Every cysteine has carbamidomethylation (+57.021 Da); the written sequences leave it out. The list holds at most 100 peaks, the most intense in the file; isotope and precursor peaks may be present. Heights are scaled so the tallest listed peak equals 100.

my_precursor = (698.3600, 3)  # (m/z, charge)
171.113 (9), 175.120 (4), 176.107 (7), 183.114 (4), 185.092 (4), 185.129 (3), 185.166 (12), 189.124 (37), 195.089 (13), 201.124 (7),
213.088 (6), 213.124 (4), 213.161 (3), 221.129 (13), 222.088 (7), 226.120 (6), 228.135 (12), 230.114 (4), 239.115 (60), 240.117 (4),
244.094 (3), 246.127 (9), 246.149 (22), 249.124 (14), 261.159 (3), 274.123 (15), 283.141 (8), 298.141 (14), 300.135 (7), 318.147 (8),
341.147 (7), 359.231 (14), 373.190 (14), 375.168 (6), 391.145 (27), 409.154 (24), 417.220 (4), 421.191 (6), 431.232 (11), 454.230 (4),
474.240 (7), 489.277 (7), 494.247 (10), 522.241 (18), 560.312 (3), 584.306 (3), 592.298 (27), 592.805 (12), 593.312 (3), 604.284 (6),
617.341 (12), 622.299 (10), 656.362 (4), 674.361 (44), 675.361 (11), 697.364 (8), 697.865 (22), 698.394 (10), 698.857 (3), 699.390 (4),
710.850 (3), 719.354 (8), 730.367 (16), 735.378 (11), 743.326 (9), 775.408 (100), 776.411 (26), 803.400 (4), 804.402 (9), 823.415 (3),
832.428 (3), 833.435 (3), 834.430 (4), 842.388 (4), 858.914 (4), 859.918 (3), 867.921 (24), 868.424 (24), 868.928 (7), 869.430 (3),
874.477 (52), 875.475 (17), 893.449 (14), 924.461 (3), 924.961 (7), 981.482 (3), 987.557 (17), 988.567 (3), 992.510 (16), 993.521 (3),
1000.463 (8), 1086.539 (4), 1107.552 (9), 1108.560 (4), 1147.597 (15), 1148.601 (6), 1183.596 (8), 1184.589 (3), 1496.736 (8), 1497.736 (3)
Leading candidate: THPGQTISAVDKDSPAEIGGL, near certain, 99%
Modifications: none; Explained intensity: 36%; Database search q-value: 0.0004; Source protein: PDZ domain-containing protein (NEMVEDRAFT_v1g29735, A7S1S4); Residues: 17-37; Organism: Nematostella vectensis; Neutral mass: 2092.058 Da; Order not shown by the fragments: T1-H2, P3-T6, S8-A9, K12-S14, P15-A16
Fragment matches: 171.113 [y2-H2O], 189.124 [y2], 228.135 [y3-H2O], 239.115 [b2], 240.117 [b2 M+1], 246.149 [y3], 283.141 [internal PGQ], 298.141 [internal PAE], 359.231 [y4], 584.306 [internal PGQTIS], 592.298 [y12-NH3++], 592.805 [y12-NH3++ M+1], 593.312 [y12-NH3++ M+2], 604.284 [b6-H2O], 622.299 [b6], 656.362 [y7], 710.850 [b14-NH3++], 719.354 [b14++], 735.378 [b7], 803.400 [b16++], 804.402 [b8-H2O], 858.914 [b17-H2O++], 867.921 [b17++], 868.424 [b17++ M+1], 868.928 [b17++ M+2], 869.430 [b17++ M+3], 893.449 [b9], 924.461 [b18++], 981.482 [b20++], 992.510 [b10], 993.521 [b10 M+1], 1107.552 [b11], 1108.560 [b11 M+1], 1183.596 [y12-NH3], 1184.589 [y12-NH3 M+1]

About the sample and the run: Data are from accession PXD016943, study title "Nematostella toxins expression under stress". Organism: Nematostella vectensis. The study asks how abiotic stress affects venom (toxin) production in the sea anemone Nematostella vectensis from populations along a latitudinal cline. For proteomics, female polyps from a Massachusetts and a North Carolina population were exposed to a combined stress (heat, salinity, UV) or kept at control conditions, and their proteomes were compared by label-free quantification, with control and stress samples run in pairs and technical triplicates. Conditions of this sample: material: whole polyps (3 females pooled); strain: North Carolina population; treatment: control (20 °C, normal conditions). Protease: trypsin. Run on Q Exactive, fragmented with HCD.